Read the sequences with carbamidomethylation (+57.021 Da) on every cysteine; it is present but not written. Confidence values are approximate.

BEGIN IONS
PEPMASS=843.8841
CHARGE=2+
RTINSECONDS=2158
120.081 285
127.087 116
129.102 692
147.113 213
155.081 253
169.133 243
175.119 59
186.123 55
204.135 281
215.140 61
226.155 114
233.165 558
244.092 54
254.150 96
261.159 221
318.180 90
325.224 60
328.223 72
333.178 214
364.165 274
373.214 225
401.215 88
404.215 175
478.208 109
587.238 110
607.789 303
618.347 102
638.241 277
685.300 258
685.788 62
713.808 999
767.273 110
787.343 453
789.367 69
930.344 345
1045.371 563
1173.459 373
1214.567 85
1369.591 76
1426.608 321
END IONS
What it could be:
1. IFGPVKDYECNCGK - 99%
Precursor mass error: -0.3 ppm; Share of listed intensity explained: 80%; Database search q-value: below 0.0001; Species: Myxococcus xanthus; Neutral mass: 1685.754 Da; Order not shown by the fragments: P4-V5
What each peak is: y12++ = 713.808, y1-H2O+ = 129.102, y8+ = 1045.371, a2+ = 233.165, y13++ = 787.343, y9+ = 1173.459, y7+ = 930.344, y12+ = 1426.608, imm(F) = 120.081, y2+ = 204.135, y5+ = 638.241, y3+ = 364.165, y11++ = 685.300, internal-GP = 155.081, b2+ = 261.159, y1+ = 147.113, internal-GP-CO = 127.087, y9++ = 587.238, y6+ = 767.273, y4+ = 478.208, internal-GPV = 254.150, b3+ = 318.180, internal-FGPV = 401.215, y11+ = 1369.591, internal-PVK = 325.224, y2-H2O+ = 186.123

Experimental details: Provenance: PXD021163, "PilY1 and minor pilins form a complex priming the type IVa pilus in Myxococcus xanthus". Material from Myxococcus xanthus DK 1622 was analysed. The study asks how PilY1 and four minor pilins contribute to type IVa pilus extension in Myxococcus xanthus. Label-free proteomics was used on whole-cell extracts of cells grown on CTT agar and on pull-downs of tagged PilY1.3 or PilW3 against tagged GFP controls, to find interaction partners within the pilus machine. Digestion of the proteins employed trypsin. Tandem mass spectra were obtained on Q Exactive.